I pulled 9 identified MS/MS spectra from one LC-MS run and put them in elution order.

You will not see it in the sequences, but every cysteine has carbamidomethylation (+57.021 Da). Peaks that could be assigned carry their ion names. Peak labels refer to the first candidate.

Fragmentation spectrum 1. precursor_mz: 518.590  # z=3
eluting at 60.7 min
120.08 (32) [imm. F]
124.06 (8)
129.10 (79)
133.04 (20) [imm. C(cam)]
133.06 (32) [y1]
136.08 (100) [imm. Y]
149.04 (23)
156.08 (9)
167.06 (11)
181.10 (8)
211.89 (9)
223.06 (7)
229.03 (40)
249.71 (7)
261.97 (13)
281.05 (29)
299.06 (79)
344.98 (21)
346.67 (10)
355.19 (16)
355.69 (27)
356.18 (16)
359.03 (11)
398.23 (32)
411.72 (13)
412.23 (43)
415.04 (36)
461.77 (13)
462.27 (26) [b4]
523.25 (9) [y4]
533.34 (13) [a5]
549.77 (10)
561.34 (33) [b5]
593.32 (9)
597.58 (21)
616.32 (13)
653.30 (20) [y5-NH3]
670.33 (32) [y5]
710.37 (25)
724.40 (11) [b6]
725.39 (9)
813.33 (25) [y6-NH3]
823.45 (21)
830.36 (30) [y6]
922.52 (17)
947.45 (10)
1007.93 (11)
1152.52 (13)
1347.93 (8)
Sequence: KLYGVYCFRAYN - very high, 99%
Molecular formula: C73H104N18O18S

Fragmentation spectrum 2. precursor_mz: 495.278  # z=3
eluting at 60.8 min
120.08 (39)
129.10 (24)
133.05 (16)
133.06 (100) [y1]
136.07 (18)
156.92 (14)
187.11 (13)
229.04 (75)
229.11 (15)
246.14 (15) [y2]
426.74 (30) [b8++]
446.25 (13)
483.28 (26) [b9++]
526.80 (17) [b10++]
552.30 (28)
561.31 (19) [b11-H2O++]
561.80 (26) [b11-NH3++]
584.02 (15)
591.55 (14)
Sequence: KARGLPDNISSVLN - high, 90%
Molecular formula: C63H110N20O21

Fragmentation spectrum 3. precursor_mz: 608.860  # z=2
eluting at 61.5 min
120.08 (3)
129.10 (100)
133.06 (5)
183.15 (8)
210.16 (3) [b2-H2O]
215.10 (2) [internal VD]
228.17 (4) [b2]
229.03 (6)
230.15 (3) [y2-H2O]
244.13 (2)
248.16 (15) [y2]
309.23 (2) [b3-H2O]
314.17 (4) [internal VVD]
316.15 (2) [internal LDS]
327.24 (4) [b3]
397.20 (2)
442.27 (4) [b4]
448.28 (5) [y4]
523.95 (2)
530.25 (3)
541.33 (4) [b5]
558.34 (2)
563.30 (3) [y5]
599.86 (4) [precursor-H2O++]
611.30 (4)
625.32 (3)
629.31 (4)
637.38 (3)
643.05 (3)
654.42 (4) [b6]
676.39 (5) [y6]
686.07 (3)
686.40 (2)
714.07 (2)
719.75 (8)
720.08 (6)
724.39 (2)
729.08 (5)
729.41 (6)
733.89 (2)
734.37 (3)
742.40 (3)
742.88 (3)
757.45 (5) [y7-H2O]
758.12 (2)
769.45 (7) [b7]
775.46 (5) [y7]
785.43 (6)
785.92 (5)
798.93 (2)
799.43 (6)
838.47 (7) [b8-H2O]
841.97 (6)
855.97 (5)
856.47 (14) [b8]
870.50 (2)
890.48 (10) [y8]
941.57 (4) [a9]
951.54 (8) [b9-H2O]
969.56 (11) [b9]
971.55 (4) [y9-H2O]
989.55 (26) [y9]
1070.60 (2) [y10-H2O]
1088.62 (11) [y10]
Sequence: KVVDVLDSIKT - very high, 99%
Molecular formula: C54H97N13O18

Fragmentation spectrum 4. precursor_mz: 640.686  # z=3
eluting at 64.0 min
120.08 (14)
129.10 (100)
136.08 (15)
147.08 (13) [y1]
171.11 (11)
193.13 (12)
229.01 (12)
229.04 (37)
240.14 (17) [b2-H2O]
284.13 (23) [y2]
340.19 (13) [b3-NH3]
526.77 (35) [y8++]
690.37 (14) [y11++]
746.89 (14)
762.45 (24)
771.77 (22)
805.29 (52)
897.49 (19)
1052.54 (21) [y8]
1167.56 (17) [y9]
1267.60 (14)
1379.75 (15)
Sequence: KEVAIIVDQRAWNLHQ - high, 90%
Molecular formula: C86H138N26O24

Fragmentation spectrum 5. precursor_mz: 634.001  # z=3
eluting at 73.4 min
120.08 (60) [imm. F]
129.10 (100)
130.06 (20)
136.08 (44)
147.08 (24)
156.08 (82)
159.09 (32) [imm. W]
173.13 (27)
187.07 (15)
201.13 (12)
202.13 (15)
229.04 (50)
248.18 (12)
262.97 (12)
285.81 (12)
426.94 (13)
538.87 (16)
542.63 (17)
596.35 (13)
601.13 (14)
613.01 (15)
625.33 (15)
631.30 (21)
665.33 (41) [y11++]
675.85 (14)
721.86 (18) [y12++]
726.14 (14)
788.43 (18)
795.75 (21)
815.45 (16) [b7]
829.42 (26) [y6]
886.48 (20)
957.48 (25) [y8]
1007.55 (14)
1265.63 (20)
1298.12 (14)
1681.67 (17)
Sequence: KSLELPFQGAHRLM[Oxidation]WA - high, 90%
Molecular formula: C87H134N24O22S

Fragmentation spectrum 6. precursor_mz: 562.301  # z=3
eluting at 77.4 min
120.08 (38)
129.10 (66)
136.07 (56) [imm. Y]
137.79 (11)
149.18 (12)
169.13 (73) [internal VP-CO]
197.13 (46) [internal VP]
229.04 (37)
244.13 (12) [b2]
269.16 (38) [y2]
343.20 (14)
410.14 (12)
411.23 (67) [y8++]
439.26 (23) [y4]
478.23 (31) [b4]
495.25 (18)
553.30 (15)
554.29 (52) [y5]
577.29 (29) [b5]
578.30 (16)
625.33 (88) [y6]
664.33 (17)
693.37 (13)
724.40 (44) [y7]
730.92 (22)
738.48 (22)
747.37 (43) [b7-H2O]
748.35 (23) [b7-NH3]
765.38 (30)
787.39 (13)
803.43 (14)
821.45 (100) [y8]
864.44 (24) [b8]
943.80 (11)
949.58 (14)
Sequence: KDYAVSTVPVADGLHL - very high, 99%
Molecular formula: C76H121N19O24

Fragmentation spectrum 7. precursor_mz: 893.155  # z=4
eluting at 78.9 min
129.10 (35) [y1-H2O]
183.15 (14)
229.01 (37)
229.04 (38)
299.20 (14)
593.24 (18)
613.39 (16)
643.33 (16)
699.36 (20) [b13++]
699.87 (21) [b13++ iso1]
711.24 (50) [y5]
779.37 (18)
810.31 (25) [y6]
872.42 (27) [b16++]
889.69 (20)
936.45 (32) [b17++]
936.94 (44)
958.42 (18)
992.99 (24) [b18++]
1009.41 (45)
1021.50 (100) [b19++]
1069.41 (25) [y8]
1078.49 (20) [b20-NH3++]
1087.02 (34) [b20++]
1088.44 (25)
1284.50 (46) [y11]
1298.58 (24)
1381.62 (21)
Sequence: KNVAGDGVNRCILCGEQLGMLGSACVVCEDCK - high, 90%
Molecular formula: C142H241N45O50S6

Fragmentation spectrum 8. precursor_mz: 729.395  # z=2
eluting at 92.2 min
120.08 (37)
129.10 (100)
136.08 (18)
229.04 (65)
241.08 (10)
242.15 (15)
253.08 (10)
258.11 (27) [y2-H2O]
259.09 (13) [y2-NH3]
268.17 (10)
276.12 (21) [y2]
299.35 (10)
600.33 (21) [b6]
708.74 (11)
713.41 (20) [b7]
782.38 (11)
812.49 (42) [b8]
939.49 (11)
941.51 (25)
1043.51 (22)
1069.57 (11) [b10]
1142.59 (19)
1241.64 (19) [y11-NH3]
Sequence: KATLADIVEQLQE - high, 90%
Molecular formula: C63H108N16O23

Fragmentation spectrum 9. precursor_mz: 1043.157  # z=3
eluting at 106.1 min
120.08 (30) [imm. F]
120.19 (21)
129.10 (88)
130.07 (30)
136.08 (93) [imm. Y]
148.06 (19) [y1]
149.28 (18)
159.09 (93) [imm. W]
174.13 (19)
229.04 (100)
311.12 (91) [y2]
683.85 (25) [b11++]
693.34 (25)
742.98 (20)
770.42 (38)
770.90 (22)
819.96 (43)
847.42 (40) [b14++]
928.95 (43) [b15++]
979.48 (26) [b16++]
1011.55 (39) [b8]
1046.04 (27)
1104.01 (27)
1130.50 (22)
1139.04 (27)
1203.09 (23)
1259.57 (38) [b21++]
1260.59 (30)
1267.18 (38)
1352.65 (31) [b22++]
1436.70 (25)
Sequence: KEIGLWFHPEELVDYTSCAQNWIYE - high, 90%
Molecular formula: C145H203N33O43S

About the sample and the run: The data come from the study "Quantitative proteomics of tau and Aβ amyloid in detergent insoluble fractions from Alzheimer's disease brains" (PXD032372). organism=Homo sapiens. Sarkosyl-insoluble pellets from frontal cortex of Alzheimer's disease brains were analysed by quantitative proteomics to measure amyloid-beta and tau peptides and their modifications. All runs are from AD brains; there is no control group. The sample: material: frontal cortex; clinical group: Alzheimer's disease. Digestion enzyme: Lys-N. Instrument: Orbitrap Eclipse, HCD.